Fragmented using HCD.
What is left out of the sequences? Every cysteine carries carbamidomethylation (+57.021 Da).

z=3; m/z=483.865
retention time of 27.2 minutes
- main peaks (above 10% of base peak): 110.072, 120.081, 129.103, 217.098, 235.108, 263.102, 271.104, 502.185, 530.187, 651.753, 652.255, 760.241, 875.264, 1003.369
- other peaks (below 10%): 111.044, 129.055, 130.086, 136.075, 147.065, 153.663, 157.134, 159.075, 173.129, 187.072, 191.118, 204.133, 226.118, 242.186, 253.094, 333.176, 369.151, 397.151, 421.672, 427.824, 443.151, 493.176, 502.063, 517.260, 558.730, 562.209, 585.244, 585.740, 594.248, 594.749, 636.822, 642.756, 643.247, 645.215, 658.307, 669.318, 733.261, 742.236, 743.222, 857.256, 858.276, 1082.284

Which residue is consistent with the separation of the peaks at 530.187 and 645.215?
Peak-to-peak difference 115.028; matches aspartate (D), residue mass 115.027.

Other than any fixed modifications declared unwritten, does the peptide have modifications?
No, nothing to report.

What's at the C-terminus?
Aspartate, i.e. D.

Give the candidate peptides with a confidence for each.
FDALKDDDSGDHD (secure)

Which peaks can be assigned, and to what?
110.072  imm(H)
120.081  imm(F)
159.075  internal DA-CO
187.072  internal DA
235.108  a2
242.186  internal LK
253.094  y2-H2O
263.102  b2
271.104  y2
397.151  internal SGDH
443.151  y4
493.176  y9-H2O++
502.185  y9++
530.187  y5
558.730  y10++
585.244  y11-H2O++
585.740  y11-NH3++
594.248  y11++
642.756  y12-H2O++
643.247  y12-NH3++
645.215  y6
651.753  y12++
652.255  y12++ 13C
742.236  y7-H2O
760.241  y7
857.256  y8-H2O
875.264  y8
1003.369  y9

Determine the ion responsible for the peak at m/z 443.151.
Peak m/z 443.151 -> y4: the last 4 residues (GDHD), charge 1+.

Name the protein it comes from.
Eukaryotic translation initiation factor 4E type 2 (EIF4E2, O60573), residues 5 to 17.

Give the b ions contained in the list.
b2.